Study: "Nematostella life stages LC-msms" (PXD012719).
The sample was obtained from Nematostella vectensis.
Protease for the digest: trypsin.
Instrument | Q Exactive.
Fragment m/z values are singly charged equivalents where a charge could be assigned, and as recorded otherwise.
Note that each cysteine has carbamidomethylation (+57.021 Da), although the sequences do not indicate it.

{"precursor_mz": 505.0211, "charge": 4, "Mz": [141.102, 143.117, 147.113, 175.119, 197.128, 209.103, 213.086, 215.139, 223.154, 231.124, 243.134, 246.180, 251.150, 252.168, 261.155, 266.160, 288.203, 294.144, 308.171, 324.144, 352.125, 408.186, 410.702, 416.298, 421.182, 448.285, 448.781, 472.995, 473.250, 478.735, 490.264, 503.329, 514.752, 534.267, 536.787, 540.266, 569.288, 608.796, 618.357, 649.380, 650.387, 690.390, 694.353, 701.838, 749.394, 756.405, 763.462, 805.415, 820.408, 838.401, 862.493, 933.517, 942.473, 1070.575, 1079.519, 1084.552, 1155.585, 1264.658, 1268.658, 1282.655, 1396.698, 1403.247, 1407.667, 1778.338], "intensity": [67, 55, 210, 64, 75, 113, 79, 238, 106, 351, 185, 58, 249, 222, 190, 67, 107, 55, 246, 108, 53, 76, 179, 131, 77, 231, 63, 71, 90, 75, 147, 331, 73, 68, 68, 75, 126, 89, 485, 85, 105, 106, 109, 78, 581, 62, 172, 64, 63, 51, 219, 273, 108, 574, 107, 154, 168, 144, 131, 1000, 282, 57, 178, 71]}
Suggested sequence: KHLEINPDHAIMDSLRK (prob. 0.99)
Theoretical neutral mass: 2016.0575 Da
Error: -1.1 ppm
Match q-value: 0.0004
Annotation: [(147.113, "y1"), (209.103, "internal HA"), (213.086, "internal PD"), (215.139, "internal LE-CO"), (223.154, "internal HL-CO"), (243.134, "internal LE"), (251.150, "internal HL"), (252.168, "y4^2"), (266.160, "b2"), (416.298, "y3"), (421.182, "internal PDHA"), (472.995, "y16^4"), (473.250, "y16^4 isotope"), (503.329, "y4"), (534.267, "b9-NH3^2"), (569.288, "b10-H2O^2"), (618.357, "y5"), (749.394, "y6"), (933.517, "y8"), (1070.575, "y9"), (1084.552, "b9"), (1155.585, "b10"), (1282.655, "y11"), (1396.698, "y12")]